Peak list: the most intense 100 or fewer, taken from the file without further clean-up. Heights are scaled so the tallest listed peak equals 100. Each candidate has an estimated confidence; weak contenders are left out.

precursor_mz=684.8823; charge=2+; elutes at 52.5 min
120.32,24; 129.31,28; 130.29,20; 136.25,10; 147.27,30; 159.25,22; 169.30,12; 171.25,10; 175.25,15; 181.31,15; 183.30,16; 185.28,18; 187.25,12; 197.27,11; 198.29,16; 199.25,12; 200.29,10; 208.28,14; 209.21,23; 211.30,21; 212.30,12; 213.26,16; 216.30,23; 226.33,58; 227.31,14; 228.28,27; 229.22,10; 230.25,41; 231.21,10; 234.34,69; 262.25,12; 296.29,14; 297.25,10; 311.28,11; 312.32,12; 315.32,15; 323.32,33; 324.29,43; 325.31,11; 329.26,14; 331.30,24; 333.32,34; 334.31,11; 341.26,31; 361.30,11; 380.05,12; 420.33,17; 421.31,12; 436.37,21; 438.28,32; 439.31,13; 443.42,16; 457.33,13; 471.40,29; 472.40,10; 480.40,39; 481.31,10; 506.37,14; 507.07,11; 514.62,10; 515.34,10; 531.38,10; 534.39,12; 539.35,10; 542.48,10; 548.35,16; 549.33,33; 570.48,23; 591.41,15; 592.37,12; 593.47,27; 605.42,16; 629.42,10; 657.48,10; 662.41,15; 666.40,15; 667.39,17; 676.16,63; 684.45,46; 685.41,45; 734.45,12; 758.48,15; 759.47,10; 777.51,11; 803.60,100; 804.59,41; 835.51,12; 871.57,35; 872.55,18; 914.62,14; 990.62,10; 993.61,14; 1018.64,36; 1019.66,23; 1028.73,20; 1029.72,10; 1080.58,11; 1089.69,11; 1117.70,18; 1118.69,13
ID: QPDPQPLLFVSK [almost certain]
Calculated mass: 1367.7449 Da; Precursor error: +3.8 ppm; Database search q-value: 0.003; Protein: Translocon-associated protein subunit beta (Tb06.26G9.690, Q587B6); Taxon: Trypanosoma brucei; Precursor neutral mass: 1367.750 Da; Specificity: one end was not made by the enzyme; Order taken from the database: Q1-P2, P6-L7
Fragment annotation: 120.32 Imm-F; 147.27 y1; 198.29 a2; 208.28 b2-H2O; 209.21 b2-NH3; 226.33 b2; 234.34 y2; 315.32 y3-H2O; 323.32 b3-H2O; 324.29 b3-NH3; 333.32 y3; 341.26 b3; 420.33 b4-H2O; 438.28 b4; 439.31 b4 13C; 480.40 y4; 481.31 y4 13C; 548.35 b5-H2O; 549.33 b5-NH3; 593.47 y5; 676.16 p-H2O++; 758.48 b7-H2O; 803.60 y7; 804.59 y7 13C; 871.57 b8-H2O; 914.62 y8-NH3; 1018.64 b9-H2O; 1028.73 y9; 1029.72 y9 13C; 1117.70 b10-H2O

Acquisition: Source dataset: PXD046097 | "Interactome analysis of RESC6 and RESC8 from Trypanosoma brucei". Species sampled: Trypanosoma brucei. The study asks how the organizer protein RESC14 shapes protein interactions within the RNA editing substrate binding complex in Trypanosoma brucei mitochondria. RESC6 and RESC8 were TurboID-tagged in a RESC14 RNAi background, biotinylated mitochondrial proteins were pulled down with streptavidin, and the parental 29-13 cells served as the negative control. Biotin labelling (100 µM, 20 min), mitochondrial isolation, streptavidin bead pulldown, SDS-aided on-bead precipitation and trypsin digestion; nano-LC on a 65 cm CSH C18 column, Orbitrap Fusion Lumos, DDA with HCD and ion trap MS2. The sample: strain: procyclic form 29-13; material: mitochondrial extract; extract: streptavidin pulldown of biotinylated proteins; genotype: RESC8-TurboID, RESC14 RNAi. The protein sample was treated with trypsin for digestion. The instrument in this experiment was Orbitrap Fusion Lumos; ions were fragmented by HCD. Fragment tolerance: 0.5 m/z.